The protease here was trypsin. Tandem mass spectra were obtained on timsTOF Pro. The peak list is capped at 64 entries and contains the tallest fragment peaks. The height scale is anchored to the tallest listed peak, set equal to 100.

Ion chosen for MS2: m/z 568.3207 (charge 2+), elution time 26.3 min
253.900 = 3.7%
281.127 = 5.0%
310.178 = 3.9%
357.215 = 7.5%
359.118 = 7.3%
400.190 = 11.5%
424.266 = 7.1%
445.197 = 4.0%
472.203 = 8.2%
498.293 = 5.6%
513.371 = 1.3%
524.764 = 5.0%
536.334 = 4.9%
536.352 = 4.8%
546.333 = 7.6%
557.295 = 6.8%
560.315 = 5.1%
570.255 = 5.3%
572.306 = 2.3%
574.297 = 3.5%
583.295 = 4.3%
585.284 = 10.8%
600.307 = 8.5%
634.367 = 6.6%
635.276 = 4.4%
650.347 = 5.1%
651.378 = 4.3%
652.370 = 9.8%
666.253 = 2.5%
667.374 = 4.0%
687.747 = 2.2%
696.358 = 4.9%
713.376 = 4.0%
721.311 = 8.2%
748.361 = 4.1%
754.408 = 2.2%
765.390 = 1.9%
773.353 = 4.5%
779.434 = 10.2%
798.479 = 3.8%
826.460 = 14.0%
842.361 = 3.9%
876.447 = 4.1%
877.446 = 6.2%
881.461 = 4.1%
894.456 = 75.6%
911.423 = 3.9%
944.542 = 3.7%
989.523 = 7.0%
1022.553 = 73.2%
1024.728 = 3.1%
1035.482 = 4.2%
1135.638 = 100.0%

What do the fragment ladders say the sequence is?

The neutral mass of the precursor (m/z 568.3207, 2+) is 1134.627 Da.

Take water plus a proton (19.018) as the start and read the y series from the C-terminus:
y2 310.178: +291.160 = a gap that may be K + Y (this step gives no order)
y4 536.352: +226.174 = tentatively L/I + L/I
y5 651.378: +115.026 = D
y6 779.434: +128.056 = Q
y7 894.456: +115.022 = D
y8 1022.553: +128.097 = K
The whole peptide (MH+) lies 113.08 above the last y ion, matching L/I

b-ion series, N-terminus onward, starting at 1.007 (a proton):
b 357.215: +356.208 = an unassigned stretch
b 600.307: +243.092 = a gap that may be D + Q, or E + N, or G + W (this step gives no order)
b 713.376: +113.069 = L/I
b 826.460: +113.084 = L/I
b 989.523: +163.063 = Y
Gap between the last b ion and the whole peptide (MH+, less water): 128.10 = K

The spectrum is assigned to IKDQDLIYK, calculated mass 1134.628 Da. These steps cannot tell L from I.

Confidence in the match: 99%
Peak identities: precursor at 1135.638, y7 at 894.456, y8 at 1022.553, b7 at 826.460, y6 at 779.434, b5 at 600.307, DQDL internal at 472.203, b3 at 357.215, b8 at 989.523, y7-NH3 at 877.446, b6-NH3 at 696.358, y4 at 536.352, y5 at 651.378, y7-H2O at 876.447, b6 at 713.376, y2 at 310.178, a7 at 798.479, a5 at 572.306